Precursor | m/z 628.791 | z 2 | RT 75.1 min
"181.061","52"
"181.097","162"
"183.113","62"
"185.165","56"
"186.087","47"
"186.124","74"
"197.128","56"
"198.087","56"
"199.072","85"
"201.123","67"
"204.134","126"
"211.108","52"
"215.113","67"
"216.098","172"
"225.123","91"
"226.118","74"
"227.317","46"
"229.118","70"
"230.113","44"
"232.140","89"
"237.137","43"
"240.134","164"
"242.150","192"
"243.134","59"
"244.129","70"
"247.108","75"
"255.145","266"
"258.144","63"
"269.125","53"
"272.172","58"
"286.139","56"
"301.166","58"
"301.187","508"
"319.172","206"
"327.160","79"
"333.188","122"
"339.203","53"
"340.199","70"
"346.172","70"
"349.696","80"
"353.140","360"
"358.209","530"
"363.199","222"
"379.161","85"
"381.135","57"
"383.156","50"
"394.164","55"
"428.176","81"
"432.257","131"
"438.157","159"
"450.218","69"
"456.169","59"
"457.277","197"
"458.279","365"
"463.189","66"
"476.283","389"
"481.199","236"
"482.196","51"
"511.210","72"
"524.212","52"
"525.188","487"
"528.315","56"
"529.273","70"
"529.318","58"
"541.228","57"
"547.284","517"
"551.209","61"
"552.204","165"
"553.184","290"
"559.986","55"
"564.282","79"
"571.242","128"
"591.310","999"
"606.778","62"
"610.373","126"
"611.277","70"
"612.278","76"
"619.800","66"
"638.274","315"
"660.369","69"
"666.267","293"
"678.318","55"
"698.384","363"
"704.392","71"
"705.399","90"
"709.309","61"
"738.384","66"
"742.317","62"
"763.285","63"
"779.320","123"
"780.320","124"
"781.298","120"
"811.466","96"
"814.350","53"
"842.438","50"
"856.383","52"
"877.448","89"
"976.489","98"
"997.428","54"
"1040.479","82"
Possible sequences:
#1 LQDGDIDISTR, carrying an aluminium ion in place of three protons (+23.958 Da) at an undetermined site (confidence 0.90)
From protein: Sulfite reductase, dissimilatory-type, alpha subunit (dsrA-1, Q8K5E9) | Location: 288-298 | Organism: Chlorobaculum tepidum
Fragment matches: 225.123 (b2-NH3+), 242.150 (b2+), 286.139 (internal GDI), 346.172 (y3-NH3+), 353.140 (a3+), 363.199 (y3+), 381.135 (b3+), 438.157 (b4+), 476.283 (y4+), 525.188 (a5+), 553.184 (b5+), 591.310 (y5+), 638.274 (a6+), 666.267 (b6+), 704.392 (y6+), 763.285 (b7-H2O+), 781.298 (b7+)

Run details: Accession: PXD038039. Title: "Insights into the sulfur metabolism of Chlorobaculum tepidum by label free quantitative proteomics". The sample was taken from Chlorobaculum tepidum TLS. Sample details: material: whole cell lysate; time: 20 hours post incubation. The proteins underwent trypsin digestion. Dissociation method: HCD.